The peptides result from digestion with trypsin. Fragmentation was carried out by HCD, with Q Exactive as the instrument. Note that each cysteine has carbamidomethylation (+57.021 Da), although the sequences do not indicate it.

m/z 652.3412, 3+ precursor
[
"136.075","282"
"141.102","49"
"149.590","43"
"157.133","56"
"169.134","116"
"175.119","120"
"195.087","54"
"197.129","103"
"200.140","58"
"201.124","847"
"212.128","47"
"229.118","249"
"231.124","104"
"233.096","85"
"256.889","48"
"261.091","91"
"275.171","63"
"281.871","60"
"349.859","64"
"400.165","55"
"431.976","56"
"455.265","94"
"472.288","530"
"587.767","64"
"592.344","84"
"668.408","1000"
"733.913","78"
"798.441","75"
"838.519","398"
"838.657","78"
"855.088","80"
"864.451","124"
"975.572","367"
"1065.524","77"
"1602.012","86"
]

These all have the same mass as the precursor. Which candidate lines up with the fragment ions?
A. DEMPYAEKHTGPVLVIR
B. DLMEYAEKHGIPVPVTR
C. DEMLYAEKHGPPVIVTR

B: DLMEYAEKHGIPVPVTR.

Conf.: very strong, 99%
Fragment ions:
y6 668.408
a2 201.124
y4 472.288
y8 838.519
y9 975.572
Imm-Y 136.075
b2 229.118
y1 175.119
PV-CO internal 169.134
PV internal 197.129
y4-NH3 455.265
ME internal 261.091
ME-CO internal 233.096
y13++ 733.913
y14++ 798.441
b10++ 587.767
HG internal 195.087